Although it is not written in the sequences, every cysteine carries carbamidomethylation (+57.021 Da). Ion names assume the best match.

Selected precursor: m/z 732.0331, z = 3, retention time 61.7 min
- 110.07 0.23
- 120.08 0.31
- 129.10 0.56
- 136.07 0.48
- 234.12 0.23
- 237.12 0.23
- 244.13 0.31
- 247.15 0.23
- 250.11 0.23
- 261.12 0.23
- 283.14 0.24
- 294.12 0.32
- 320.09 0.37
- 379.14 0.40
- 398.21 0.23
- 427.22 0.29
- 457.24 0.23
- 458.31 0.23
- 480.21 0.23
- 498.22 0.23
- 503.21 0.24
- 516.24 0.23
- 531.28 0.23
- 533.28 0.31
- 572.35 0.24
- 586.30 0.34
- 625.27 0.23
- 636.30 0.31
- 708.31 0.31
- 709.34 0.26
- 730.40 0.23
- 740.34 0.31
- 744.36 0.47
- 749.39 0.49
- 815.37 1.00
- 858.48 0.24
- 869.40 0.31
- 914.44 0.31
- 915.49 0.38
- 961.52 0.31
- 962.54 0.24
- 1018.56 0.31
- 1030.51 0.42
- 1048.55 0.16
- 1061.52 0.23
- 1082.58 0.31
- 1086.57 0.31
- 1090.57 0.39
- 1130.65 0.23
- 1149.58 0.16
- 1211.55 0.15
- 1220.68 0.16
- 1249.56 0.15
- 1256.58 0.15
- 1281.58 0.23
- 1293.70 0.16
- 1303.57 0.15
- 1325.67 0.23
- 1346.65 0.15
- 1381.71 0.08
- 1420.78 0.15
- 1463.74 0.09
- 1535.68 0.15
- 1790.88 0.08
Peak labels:
- 120.08: Imm-F
- 129.10: y1-H2O+
- 136.07: Imm-Y
- 457.24: y3+
- 636.30: b6+
- 744.36: y6+
- 749.39: b7+
- 961.52: b9+
- 1018.56: b10+
- 1346.65: y12+
- 1381.71: y13-CH4SO+
Candidate: AGYTDKIVIGM(ox)DVAASEFYK - fairly high, 90%
Formula: C99H152N22O32S
Calculated mass: 2193.0664 Da
Mass error: +5.1 ppm
Cleavages seen: 7 of 19
Residues the ladder does not order: A1-K6, M11-A14, A15-E17, F18-K20

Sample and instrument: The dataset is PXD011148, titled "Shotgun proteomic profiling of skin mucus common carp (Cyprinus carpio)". The sample is from Cyprinus carpio. Digestion protease: trypsin. Acquired on TripleTOF 5600.